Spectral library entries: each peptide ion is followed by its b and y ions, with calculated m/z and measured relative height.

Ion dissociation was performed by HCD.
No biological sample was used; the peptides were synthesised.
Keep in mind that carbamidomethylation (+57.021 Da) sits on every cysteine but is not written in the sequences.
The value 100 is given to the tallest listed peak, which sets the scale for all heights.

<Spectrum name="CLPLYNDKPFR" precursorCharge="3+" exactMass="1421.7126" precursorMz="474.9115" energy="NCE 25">
<mz_array>175.119 274.122 388.706 419.240 470.238 526.780 547.335 575.306 631.848 662.362 776.405 939.468 1052.552</mz_array>
<intensity_array>6 12 1 5 7 7 3 100 1 2 4 8 1</intensity_array>
<ion>"y1" "b2" "y6^2" "y3" "y7^2" "y8^2" "y4" "y9^2" "y10^2" "y5" "y6" "y7" "y8"</ion>
</Spectrum>

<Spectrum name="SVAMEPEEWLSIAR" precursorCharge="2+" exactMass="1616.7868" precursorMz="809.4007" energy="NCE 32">
<mz_array>175.119 187.108 246.156 258.145 359.240 389.185 446.272 518.228 550.790 559.356 745.436 874.478 1003.521 1100.573 1229.616 1360.657 1431.694</mz_array>
<intensity_array>3 16 3 32 2 6 8 3 18 5 8 7 4 100 22 11 9</intensity_array>
<ion>"y1" "b2" "y2" "b3" "y3" "b4" "y4" "b5" "y9^2" "y5" "y6" "y7" "y8" "y9" "y10" "y11" "y12"</ion>
</Spectrum>

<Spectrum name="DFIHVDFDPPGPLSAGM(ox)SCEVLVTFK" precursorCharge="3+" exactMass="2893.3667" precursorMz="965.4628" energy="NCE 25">
<mz_array>147.113 294.181 395.229 494.297 495.222 513.246 543.748 592.275 607.381 612.314 615.299 620.785 643.810 669.312 679.328 706.450 722.844 725.854 727.341 769.370 804.888 827.913 833.399 835.492 874.409 904.950 906.917 953.476 989.436 995.523 1082.555 1086.489 1144.504 1201.046 1229.590 1240.563 1250.580 1286.612 1357.649 1444.681 1450.700 1537.732 1608.769 1665.791</mz_array>
<intensity_array>6 13 49 15 2 8 8 5 14 13 3 10 9 12 9 2 14 15 9 10 8 29 12 7 9 17 6 89 100 10 23 17 12 10 9 30 12 46 19 19 10 3 2 2</intensity_array>
<ion>"y1" "y2" "y3" "y4" "b8^2" "b4" "b9^2" "b10^2" "y5" "b5" "y10^2" "b11^2" "y11^2" "b12^2" "y12^2" "y6" "y13^2" "b13^2" "b6" "b14^2" "b15^2" "y15^2" "b16^2" "y7" "b7" "y17^2" "b17^2" "y18^2" "b8" "y8" "y9" "b9" "b21^2" "b22^2" "y10" "b11" "b23^2" "y11" "y12" "y13" "b13" "b14" "b15" "b16"</ion>
</Spectrum>

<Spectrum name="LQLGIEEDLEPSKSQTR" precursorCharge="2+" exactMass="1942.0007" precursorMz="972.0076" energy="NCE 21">
<mz_array>242.150 491.257 525.340 654.382 783.425 794.894 803.437 851.436 898.452 915.466 932.480 1011.536 1045.564 1140.578 1160.591 1289.633 1418.676</mz_array>
<intensity_array>21 9 8 6 10 15 100 71 37 16 33 9 32 32 21 7 16</intensity_array>
<ion>"b2" "y4" "b5" "b6" "b7" "y14^2" "y7" "y15^2" "b8" "y16^2" "y8" "b9" "y9" "b10" "y10" "y11" "y12"</ion>
</Spectrum>

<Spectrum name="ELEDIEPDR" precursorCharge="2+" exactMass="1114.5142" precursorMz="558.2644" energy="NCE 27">
<mz_array>175.119 243.134 372.177 387.199 487.203 493.743 516.241 629.325 729.330 744.352 873.395</mz_array>
<intensity_array>22 41 10 100 12 7 96 42 4 61 69</intensity_array>
<ion>"y1" "b2" "b3" "y3" "b4" "y8^2" "y4" "y5" "b6" "y6" "y7"</ion>
</Spectrum>

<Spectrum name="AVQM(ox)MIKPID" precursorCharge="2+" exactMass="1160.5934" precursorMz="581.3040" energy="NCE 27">
<mz_array>134.045 171.113 299.171 344.182 472.277 496.251 585.361 863.437 991.495</mz_array>
<intensity_array>21 68 56 65 36 55 26 100 53</intensity_array>
<ion>"y1" "b2" "b3" "y3" "y4" "y8^2" "y5" "y7" "y8"</ion>
</Spectrum>

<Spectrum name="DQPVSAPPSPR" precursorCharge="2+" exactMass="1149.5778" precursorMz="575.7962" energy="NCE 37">
<mz_array>175.119 244.093 272.172 277.158 341.146 359.204 440.214 454.253 456.257 518.283 527.246 553.309 624.346 711.378 810.447 907.500</mz_array>
<intensity_array>4 36 5 5 5 2 1 6 8 1 1 82 20 100 20 67</intensity_array>
<ion>"y1" "b2" "y2" "y5^2" "b3" "y3" "b4" "y9^2" "y4" "y10^2" "b5" "y5" "y6" "y7" "y8" "y9"</ion>
</Spectrum>

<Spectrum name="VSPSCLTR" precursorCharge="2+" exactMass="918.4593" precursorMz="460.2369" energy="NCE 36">
<mz_array>175.119 187.108 275.144 276.167 318.660 367.187 389.251 410.703 549.281 636.313 733.366 820.398</mz_array>
<intensity_array>11 13 1 6 1 31 12 1 33 100 63 12</intensity_array>
<ion>"y1" "b2" "y4^2" "y2" "y5^2" "y6^2" "y3" "y7^2" "y4" "y5" "y6" "y7"</ion>
</Spectrum>

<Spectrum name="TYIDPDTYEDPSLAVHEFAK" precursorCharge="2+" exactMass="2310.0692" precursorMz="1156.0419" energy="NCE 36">
<mz_array>147.113 218.150 265.118 365.218 493.229 494.261 631.320 730.388 801.425 914.509 1001.541 1098.594 1213.621 1342.664</mz_array>
<intensity_array>8 11 100 24 8 16 75 23 15 13 6 89 15 6</intensity_array>
<ion>"y1" "y2" "b2" "y3" "b4" "y4" "y5" "y6" "y7" "y8" "y9" "y10" "y11" "y12"</ion>
</Spectrum>